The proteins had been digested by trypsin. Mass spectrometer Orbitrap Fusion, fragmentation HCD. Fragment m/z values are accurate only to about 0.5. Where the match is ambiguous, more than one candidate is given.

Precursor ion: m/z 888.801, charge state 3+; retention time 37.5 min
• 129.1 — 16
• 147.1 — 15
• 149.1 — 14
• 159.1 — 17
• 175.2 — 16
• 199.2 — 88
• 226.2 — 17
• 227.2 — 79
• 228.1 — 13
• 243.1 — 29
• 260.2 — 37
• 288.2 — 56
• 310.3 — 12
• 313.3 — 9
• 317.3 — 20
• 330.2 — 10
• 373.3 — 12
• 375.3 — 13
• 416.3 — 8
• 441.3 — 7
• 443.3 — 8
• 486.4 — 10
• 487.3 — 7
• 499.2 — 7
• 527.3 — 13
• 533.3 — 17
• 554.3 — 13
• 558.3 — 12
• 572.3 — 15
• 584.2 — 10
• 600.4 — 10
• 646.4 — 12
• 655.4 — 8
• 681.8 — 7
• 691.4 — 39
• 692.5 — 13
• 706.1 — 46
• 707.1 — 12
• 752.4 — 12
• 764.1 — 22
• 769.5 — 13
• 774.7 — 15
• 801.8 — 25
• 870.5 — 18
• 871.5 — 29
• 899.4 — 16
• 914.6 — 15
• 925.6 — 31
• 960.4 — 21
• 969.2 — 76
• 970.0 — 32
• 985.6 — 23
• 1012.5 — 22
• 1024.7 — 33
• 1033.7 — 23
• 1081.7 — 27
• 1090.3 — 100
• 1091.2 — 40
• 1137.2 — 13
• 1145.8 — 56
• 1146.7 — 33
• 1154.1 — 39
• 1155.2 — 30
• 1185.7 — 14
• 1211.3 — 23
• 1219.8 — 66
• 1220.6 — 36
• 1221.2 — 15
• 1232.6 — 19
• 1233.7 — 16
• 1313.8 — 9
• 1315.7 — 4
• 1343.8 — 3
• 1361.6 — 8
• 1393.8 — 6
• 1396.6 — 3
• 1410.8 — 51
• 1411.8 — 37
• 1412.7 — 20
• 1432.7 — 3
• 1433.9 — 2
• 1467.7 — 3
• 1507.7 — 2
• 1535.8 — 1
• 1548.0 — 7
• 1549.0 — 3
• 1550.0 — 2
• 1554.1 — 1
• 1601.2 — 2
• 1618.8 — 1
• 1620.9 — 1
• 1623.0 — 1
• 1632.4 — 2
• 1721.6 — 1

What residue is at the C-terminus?
K = lysine.

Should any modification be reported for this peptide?
None.

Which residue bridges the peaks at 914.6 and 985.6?
gap=71.0; residue=alanine (A); residue mass=71.0

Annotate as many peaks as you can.
| m/z | ion |
|---|---|
| 147.1 | y1 +K |
| 558.3 | y5 |
| 914.6 | y8 +LSR |
| 985.6 | y9 +A |
| 1185.7 | y11 +SI |
| 1313.8 | y13 +GA |
| 1410.8 | y14 +P |
| 706.1 | y14²⁺ |
| 1548.0 | y15 +H |
| 774.7 | y15²⁺ |
| 925.6 | y18²⁺ +STN |
| 969.2 | y19²⁺ +S |
| 646.4 | y19³⁺ |
| 1090.3 | y21²⁺ +NQ |
| 1154.1 | y22²⁺ +Q |
| 1219.8 | y23²⁺ +M |
| 227.2 | b2 +LL |
| 486.4 | b4 +MQ |
| 600.4 | b5 +N |
| 129.1 | y1-H2O |
| 243.1 | y2-H2O |
| 443.3 | y4-H2O |
| 1393.8 | y14-NH3 |
| 1137.2 | b22-H2O²⁺ |
| 199.2 | a2 |
| 330.2 | a3 |
| 572.3 | a5 |
| 1411.8 | y14 iso1 |
| 1549.0 | y15 iso1 |

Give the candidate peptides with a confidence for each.
LLMQNQSSTNHPGASIALSRPSLNK
Probability correct: 0.99

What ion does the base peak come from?
Identity of m/z 1090.3: y21²⁺ - the last 21 residues (NQSSTNHPGASIALSRPSLNK), charge 2+.

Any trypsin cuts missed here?
Count: 0.